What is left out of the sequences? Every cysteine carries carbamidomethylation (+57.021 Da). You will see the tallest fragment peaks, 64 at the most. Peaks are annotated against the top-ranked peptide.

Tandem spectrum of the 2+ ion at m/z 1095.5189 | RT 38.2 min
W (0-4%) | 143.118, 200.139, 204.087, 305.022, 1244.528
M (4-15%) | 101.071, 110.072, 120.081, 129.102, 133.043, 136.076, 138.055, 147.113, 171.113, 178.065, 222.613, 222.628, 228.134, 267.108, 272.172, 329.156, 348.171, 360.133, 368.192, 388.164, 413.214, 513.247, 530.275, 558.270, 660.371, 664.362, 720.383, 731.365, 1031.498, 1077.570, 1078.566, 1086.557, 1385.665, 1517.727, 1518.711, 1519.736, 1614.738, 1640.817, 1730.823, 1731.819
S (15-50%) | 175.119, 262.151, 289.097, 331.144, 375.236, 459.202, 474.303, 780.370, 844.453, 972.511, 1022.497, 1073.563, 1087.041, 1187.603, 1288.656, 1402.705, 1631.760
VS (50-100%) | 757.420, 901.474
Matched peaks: 175.119 is y1+ +R; 262.151 is y2+ +S; 375.236 is y3+ +L; 474.303 is y4+ +V; 660.371 is y6+ +GE; 757.420 is y7+ +P; 844.453 is y8+ +S; 901.474 is y9+ +G; 972.511 is y10+ +A; 1073.563 is y11+ +T; 1187.603 is y12+ +N; 1288.656 is y13+ +T; 1402.705 is y14+ +N; 1517.727 is y15+ +D; 1631.760 is y16+ +N; 1730.823 is y17+ +V; 171.113 is b2+ +VA; 331.144 is b3+ +C; 459.202 is b4+ +Q; 558.270 is b5+ +V; 1385.665 is y14-NH3+; 1614.738 is y16-NH3+; 143.118 is a2+; 530.275 is a5+; 200.139 is int(QV-CO); 228.134 is int(QV); 289.097 is int(CQ); 360.133 is int(ACQ); 388.164 is int(CQV); 101.071 is imm Q; 133.043 is imm C(cam); 1731.819 is y17+ M+1
Peptide matches:
  VACQVNDNTNTAGSPGEVLSR isolated at M+1 (very likely)
Modifications: only the fixed ones
Formula: C87H145N29O35S
Cleavages seen: 18 of 20
Protein match: Transformation/transcription domain-associated protein (TRRAP, Q9Y4A5)
Protein positions: 2104-2124
Organism: Homo sapiens
Neutral mass: 2189.023 Da (M+1 peak)
Residues whose order the peaks leave open: V1-A2, G16-E17

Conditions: The sample originates from Homo sapiens. Conditions of this sample: material: kidney tissue; method: LC-MS/MS, Q Exactive HF. Proteins were digested with trypsin. Acquired with HCD fragmentation.